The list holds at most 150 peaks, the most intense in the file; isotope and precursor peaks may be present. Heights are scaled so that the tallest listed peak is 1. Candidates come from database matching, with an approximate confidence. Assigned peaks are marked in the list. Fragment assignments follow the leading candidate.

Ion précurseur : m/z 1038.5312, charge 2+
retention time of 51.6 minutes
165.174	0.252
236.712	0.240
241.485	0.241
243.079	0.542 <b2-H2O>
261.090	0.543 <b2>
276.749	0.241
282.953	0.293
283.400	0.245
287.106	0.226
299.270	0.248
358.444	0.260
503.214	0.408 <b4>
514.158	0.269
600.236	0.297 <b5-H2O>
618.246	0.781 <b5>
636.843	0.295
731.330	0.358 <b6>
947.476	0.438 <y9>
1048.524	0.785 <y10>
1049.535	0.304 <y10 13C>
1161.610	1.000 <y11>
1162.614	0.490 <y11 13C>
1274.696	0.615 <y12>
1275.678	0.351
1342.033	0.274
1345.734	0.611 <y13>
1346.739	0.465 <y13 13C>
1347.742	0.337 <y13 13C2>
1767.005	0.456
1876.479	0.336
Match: [+42.0106]-AM[+15.9949]LEDIAILTGGTVISEER [uncertain]

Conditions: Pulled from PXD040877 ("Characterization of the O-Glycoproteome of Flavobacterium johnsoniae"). The sample was prepared from Flavobacterium johnsoniae UW101. The sample: strain: UW101; extract: SDS-PAGE gel bands, trypsin digest. The digest was prepared with trypsin. The instrument used was Orbitrap Fusion Lumos.